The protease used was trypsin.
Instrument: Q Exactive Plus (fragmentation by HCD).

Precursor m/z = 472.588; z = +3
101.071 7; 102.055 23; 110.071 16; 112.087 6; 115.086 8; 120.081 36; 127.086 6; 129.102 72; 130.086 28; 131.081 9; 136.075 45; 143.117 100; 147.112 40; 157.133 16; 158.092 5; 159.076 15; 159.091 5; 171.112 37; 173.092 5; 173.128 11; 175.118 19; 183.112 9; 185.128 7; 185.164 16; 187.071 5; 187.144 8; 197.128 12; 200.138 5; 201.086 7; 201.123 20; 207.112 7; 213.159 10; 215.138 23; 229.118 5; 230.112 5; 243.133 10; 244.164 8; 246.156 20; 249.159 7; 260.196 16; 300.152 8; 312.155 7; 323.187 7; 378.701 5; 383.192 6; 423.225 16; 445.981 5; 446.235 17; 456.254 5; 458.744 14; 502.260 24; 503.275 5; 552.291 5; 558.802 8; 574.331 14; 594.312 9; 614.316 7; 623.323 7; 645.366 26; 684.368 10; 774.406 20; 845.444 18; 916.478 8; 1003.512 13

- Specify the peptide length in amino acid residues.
  Its length is 14 residues.

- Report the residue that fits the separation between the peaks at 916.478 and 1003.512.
  With a residue mass of 87.032, serine (S) matches the gap of 87.034.

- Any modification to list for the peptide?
  No reportable modification.

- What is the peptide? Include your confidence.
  {"GLELSAAEAKAEAR": "99%"}

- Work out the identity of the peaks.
  143.12 is a2, 171.11 is b2, 645.37 is y6, 502.26 is y10^2, 215.14 is LE-CO internal, 102.06 is Imm-E, 246.16 is y2, 201.12 is LS internal, 774.41 is y7, 175.12 is y1, 845.44 is y8, 446.24 is y4, 423.23 is y8^2, 159.08 is SA internal, 458.74 is y9^2, 574.33 is y5, 1003.51 is y10, 173.13 is LS-CO internal, 243.13 is LE internal, 183.11 is LS-H2O internal, 131.08 is SA-CO internal, 558.80 is y11^2, 916.48 is y9, 300.15 is b3, 201.09 is AE internal, 323.19 is y6^2, 614.32 is y12-H2O^2, 623.32 is y12^2, 112.09 is Imm-R-NH3, 200.14 is AK internal, 230.11 is SAA internal, 158.09 is y1-NH3, 173.09 is AE-CO internal, 378.70 is y7-H2O^2

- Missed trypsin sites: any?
  1, after K10.